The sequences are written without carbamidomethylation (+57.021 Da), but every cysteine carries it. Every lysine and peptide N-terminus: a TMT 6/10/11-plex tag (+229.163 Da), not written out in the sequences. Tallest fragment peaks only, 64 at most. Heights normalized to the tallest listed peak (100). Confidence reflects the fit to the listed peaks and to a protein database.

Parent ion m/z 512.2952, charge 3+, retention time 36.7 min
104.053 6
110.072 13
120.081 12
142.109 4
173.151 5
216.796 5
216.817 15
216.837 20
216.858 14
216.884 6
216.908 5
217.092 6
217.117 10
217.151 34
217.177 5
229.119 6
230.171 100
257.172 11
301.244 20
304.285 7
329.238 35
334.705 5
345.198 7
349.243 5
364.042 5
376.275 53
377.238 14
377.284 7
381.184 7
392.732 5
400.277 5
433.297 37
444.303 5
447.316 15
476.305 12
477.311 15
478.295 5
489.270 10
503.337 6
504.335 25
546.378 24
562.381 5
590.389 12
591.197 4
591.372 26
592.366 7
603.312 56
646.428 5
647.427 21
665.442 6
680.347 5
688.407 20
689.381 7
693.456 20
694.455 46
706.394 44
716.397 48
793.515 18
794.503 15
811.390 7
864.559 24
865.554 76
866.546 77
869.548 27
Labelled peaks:
230.171  whole tag
301.244  a1
329.238  b1
376.275  y1
447.316  y2
489.270  b2
504.335  y3
591.372  y4
603.312  b3
688.407  a4
706.394  y5
716.397  b4
Best candidate: VCNLIDSGAK
Estimated confidence: 0.99
Mods: only the fixed ones
Elemental formula: C60[13C]8H117N15[15N]2O20S
Monoisotopic mass: 1533.8591 Da
Mass error: +3.1 ppm
Intensity explained: 38%
Protein match: Methylmalonate-semialdehyde/malonate-semialdehyde dehydrogenase [acylating], mitochondrial (Aldh6a1, Q02253)
Position in protein: 367-376
Taxon: Rattus norvegicus
Observed mass: 1533.864 Da
Order taken from the database: none

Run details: The sample was sourced from Rattus norvegicus. Sample conditions: material: adenohypophysis; multiplexed conditions: negative control and GnRH (gonadorelin) treated. Proteins were cut into peptides with trypsin. These are HCD spectra acquired on Q Exactive HF.